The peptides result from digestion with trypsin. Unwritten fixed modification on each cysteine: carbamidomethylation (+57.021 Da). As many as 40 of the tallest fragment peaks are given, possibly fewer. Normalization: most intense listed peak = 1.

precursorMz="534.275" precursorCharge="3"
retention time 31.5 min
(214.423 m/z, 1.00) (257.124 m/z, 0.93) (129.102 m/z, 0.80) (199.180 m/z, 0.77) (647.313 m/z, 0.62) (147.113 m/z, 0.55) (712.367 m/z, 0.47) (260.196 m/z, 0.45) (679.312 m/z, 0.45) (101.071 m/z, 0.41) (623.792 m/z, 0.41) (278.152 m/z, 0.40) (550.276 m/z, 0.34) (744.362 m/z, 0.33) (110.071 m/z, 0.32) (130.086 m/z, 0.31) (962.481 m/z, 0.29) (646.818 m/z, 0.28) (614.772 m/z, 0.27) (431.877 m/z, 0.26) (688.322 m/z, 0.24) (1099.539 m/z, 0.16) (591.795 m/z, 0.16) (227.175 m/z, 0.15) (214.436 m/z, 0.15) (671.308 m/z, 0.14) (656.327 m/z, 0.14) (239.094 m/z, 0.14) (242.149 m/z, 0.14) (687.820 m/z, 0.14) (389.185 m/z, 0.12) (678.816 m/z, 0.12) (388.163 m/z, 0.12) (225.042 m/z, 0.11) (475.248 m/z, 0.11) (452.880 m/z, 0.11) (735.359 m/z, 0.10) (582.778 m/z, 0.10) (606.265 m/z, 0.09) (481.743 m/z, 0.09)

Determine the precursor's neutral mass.
1599.803 Da = 3 × (m/z − 1.00728).

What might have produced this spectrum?
ILQM(ox)HSNSREEIK (99%)

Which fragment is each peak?
- 101.071: imm Q
- 110.071: imm H
- 129.102: y1-H2O
- 130.086: y1-NH3
- 147.113: y1
- 199.180: a2
- 227.175: b2
- 242.149: int. LQ
- 260.196: y2
- 389.185: int. LQM(ox)
- 481.743: y8++
- 550.276: y9++
- 591.795: y10-CH4SO++
- 623.792: y10++
- 671.308: b11++
- 678.816: y11-H2O++
- 679.312: y11-NH3++
- 687.820: y11++
- 712.367: y12-CH4SO++
- 735.359: y12-H2O++
- 744.362: y12++
- 962.481: y8
- 1099.539: y9

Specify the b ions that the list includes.
b2 and b11.

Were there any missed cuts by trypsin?
The number of missed sites is 1: after R9.

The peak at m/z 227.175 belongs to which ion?
m/z 227.175 corresponds to b2, i.e. the first 2 residues (IL), charge 1+.